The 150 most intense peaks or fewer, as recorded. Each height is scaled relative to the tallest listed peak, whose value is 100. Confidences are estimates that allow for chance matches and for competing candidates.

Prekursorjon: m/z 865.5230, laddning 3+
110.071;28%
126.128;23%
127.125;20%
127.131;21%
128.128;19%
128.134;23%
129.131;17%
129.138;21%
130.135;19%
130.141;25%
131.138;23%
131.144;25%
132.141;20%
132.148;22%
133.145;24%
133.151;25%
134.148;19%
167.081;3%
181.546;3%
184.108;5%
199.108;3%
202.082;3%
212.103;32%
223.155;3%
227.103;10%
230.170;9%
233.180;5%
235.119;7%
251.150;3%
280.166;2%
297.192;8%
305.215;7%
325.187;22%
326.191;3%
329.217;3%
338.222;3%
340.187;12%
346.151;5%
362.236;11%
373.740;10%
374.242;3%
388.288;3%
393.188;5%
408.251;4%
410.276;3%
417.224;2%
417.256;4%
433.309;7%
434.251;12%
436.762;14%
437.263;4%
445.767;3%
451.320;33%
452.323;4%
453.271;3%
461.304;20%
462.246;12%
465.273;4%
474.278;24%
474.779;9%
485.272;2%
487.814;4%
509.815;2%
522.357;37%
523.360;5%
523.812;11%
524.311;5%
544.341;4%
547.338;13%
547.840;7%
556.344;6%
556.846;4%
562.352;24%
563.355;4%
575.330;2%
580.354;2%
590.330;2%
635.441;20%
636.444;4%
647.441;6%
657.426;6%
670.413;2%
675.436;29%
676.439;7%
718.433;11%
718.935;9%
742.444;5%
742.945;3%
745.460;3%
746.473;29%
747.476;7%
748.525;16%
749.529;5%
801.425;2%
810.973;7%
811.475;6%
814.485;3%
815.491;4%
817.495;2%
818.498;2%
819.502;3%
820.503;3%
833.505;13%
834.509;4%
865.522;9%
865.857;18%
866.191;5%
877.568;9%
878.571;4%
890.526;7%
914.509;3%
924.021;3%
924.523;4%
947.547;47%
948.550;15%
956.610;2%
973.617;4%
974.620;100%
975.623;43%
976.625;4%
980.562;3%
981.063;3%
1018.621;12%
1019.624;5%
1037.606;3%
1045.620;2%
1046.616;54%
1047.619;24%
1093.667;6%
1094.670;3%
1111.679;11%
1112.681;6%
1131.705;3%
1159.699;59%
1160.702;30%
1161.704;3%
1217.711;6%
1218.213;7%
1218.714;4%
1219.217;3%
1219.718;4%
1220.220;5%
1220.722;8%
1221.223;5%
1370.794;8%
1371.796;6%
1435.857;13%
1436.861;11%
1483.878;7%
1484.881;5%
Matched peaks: 451.320 -> y1 +K(tmtpro), 522.357 -> y2 +A, 635.441 -> y3 +L, 748.525 -> y4 +L, 877.568 -> y5 +E, 974.620 -> y6 +P, 487.814 -> y6 2+, 1111.679 -> y7 +H, 556.344 -> y7 2+, 1435.857 -> y10 +PNI, 718.433 -> y10 2+, 362.236 -> b1 +(tmtpro)-G, 461.304 -> b2 +V, 562.352 -> b3 +T, 675.436 -> b4 +I, 746.473 -> b5 +A, 833.505 -> b6 +S, 890.526 -> b7 +G, 947.547 -> b8 +G, 1046.616 -> b9 +V, 1159.699 -> b10 +L, 1370.794 -> b12 +PN, 1483.878 -> b13 +I, 810.973 -> b14 2+ +H, 924.021 -> b16 2+ +PE, 980.562 -> b17 2+ +L, 956.610 -> y6-H2O, 1093.667 -> y7-H2O, 547.338 -> y7-H2O 2+, 544.341 -> b3-H2O, 657.426 -> b4-H2O, 815.491 -> b6-H2O, 433.309 -> a2, 647.441 -> a4, 1018.621 -> a9, 1131.705 -> a10, 865.522 -> parent 3+, 184.108 -> PN-CO internal, 199.108 -> PE-CO internal, 202.082 -> SGG internal, 212.103 -> PN internal, 223.155 -> IH-CO internal, 227.103 -> PE internal, 235.119 -> HP internal, 251.150 -> IH internal, 325.187 -> LPN internal, 340.187 -> PEL internal, 453.271 -> PELL internal, 462.246 -> PNIH internal, 524.311 -> PELLA internal, 110.071 -> immonium H, 305.215 -> tag ion, 126.128 -> reporter ion, 127.125 -> reporter ion, 127.131 -> reporter ion, 128.128 -> reporter ion, 128.134 -> reporter ion, 129.131 -> reporter ion, 129.138 -> reporter ion, 130.135 -> reporter ion, 130.141 -> reporter ion, 131.138 -> reporter ion, 131.144 -> reporter ion, 132.141 -> reporter ion, 132.148 -> reporter ion, 133.145 -> reporter ion, 133.151 -> reporter ion, 134.148 -> reporter ion, 326.191 -> LPN internal isotope, 452.323 -> y1 isotope, 523.360 -> y2 isotope, 547.840 -> y7-H2O 2+ isotope, 556.846 -> y7 2+ isotope, 563.355 -> b3 isotope, 636.444 -> y3 isotope, 676.439 -> b4 isotope, 718.935 -> y10 2+ isotope, 747.476 -> b5 isotope, 749.529 -> y4 isotope, 811.475 -> b14 2+ isotope, 834.509 -> b6 isotope, 865.857 -> parent 3+ isotope, 866.191 -> parent 3+ 2nd isotope, 878.571 -> y5 isotope, 924.523 -> b16 2+ isotope, 948.550 -> b8 isotope, 975.623 -> y6 isotope, 976.625 -> y6 2nd isotope, 981.063 -> b17 2+ isotope, 1019.624 -> a9 isotope, 1047.619 -> b9 isotope, 1094.670 -> y7-H2O isotope, 1112.681 -> y7 isotope, 1160.702 -> b10 isotope, 1161.704 -> b10 2nd isotope, 1371.796 -> b12 isotope, 1436.861 -> y10 isotope, 1484.881 -> b13 isotope
Proposed peptide: (tmtpro)-GVTIASGGVLPNIHPELLAK(tmtpro) [confident]
Modifications: a TMTpro tag on the N-terminus and a TMTpro tag on K20; Molecular formula: C106[13C]14H202N26[15N]4O32; Calculated monoisotopic mass: 2593.5453 Da; Error: +0.7 ppm; Intensity explained: 85%; Protein match: Core histone macro-H2A.1 (Macroh2a1, Q9QZQ8); Stretches of unproven order: P11-N12

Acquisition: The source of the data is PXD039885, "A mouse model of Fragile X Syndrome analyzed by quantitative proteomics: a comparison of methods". The sample analysed here came from Mus musculus. The study compares seven quantitative proteomics strategies (label-free DDA, BoxCar, DIA, and several TMTpro methods including MS2, SPS-MS3, real-time search and complementary ion quantification) on cerebellum from wild type and Fmr1 knockout mice, a model of Fragile X Syndrome. Four biological replicates per genotype, each pooled from three mice, were prepared. In TMT runs all samples of both genotypes are multiplexed in one run. Recorded for this sample: material: cerebellum; tmt mix: wild type and Fmr1 knockout. Digestion: trypsin. The mass spectrometer used was Orbitrap Eclipse, with HCD as the fragmentation method.